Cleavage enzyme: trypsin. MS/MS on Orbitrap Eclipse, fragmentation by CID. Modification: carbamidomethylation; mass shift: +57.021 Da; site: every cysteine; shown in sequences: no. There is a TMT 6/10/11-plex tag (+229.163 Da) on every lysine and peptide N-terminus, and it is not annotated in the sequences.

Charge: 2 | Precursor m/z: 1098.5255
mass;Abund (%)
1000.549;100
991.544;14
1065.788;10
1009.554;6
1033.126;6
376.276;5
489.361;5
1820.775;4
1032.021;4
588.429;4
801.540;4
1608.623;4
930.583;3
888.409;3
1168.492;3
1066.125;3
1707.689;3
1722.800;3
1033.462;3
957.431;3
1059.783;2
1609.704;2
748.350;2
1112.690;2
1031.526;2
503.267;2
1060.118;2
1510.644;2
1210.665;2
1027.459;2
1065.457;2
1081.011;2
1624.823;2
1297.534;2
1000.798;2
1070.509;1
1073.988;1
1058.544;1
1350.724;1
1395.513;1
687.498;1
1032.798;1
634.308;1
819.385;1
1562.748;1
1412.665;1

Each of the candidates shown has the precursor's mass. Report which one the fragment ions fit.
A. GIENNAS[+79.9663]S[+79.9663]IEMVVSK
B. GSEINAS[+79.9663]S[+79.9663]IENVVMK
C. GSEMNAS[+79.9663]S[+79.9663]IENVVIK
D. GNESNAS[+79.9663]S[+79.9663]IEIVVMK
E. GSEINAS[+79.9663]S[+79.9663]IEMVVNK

C fits best. b and y ions matched: 2 for A, 3 for B, 16 for C, 2 for D and 3 for E.

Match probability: 0.99
Fragment assignments:
ion	m/z
y1	376.276
y2	489.361
b3	503.267
y3	588.429
b4	634.308
y4	687.498
b5	748.350
y5	801.540
b6	819.385
b7-H3PO4	888.409
y6	930.583
y8-H3PO4	1112.690
b9-H3PO4	1168.492
y8	1210.665
b10-H3PO4	1297.534
y10-H3PO4	1350.724
b10	1395.513
b12-H3PO4	1510.644
y11	1562.748
b12	1608.623
b13-H3PO4	1609.704
b13	1707.689
b14-H3PO4	1722.800
b14	1820.775